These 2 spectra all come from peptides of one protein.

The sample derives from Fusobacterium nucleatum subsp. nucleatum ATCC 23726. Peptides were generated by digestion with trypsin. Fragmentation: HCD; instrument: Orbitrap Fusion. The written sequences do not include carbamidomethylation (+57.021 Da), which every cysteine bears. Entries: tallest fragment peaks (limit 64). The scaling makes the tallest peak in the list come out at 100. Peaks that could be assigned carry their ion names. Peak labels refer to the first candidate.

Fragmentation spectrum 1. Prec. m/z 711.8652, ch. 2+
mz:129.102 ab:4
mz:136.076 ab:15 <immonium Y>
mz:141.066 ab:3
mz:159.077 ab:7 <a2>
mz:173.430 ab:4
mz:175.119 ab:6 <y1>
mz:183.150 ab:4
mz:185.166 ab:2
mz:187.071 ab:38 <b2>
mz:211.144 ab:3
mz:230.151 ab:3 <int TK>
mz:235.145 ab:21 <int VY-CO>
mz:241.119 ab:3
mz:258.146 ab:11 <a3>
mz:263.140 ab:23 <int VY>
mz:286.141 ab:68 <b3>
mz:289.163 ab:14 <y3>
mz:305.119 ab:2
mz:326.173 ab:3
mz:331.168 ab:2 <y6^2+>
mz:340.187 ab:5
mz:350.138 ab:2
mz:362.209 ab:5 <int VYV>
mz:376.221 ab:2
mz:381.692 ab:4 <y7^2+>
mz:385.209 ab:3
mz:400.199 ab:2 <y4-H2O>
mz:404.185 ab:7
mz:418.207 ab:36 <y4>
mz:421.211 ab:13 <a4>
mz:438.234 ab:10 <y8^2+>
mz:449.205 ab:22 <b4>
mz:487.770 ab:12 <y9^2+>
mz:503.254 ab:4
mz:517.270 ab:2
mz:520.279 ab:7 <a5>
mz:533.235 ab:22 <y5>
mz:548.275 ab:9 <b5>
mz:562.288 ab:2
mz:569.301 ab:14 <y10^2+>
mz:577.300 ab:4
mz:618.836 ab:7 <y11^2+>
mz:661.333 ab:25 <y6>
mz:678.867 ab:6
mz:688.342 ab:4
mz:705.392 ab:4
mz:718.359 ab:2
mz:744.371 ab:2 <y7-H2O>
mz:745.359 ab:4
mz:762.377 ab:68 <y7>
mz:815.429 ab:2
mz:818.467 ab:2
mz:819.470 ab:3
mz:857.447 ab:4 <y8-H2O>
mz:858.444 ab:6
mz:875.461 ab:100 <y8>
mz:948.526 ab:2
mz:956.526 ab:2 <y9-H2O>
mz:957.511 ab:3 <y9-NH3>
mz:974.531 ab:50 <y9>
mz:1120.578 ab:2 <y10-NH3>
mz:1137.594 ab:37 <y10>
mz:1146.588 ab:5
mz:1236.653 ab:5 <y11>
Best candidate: GEVYVLTKDEGGR
Confidence: 99%

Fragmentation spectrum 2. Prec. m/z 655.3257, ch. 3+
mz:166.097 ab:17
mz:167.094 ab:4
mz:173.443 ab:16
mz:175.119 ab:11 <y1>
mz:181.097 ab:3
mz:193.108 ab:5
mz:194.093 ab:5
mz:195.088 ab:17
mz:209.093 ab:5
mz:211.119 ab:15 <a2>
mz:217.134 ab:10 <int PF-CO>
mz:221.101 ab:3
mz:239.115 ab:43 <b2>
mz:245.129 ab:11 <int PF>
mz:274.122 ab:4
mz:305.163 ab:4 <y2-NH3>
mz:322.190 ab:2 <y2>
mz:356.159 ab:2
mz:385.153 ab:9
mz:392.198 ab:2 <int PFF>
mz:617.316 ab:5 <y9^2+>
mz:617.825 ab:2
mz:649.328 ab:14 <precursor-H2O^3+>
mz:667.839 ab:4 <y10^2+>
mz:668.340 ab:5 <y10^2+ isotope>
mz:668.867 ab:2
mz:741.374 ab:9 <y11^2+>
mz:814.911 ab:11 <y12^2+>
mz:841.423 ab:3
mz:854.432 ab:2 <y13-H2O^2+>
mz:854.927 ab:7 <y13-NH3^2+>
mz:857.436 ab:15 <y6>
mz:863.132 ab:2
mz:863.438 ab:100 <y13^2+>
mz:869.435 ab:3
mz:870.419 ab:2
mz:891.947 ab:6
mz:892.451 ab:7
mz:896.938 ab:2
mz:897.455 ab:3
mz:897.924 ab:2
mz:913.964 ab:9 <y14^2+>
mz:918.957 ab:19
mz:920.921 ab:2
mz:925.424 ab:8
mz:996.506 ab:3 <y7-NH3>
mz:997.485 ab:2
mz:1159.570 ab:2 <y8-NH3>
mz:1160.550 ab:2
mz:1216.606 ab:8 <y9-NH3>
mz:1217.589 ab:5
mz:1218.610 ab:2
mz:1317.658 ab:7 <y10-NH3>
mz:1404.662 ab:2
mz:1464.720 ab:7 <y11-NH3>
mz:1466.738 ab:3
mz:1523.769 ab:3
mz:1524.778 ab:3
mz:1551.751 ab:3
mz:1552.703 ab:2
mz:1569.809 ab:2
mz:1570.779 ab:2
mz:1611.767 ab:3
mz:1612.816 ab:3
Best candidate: HTPFFTGYRPQFYFR
Confidence: 99%

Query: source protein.
Elongation factor Tu (tuf, Q8R603).

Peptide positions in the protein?
GEVYVLTKDEGGR (307-319), HTPFFTGYRPQFYFR (320-334).

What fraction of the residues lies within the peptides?
The peptides cover 28 of the 394 residues, i.e. 7%.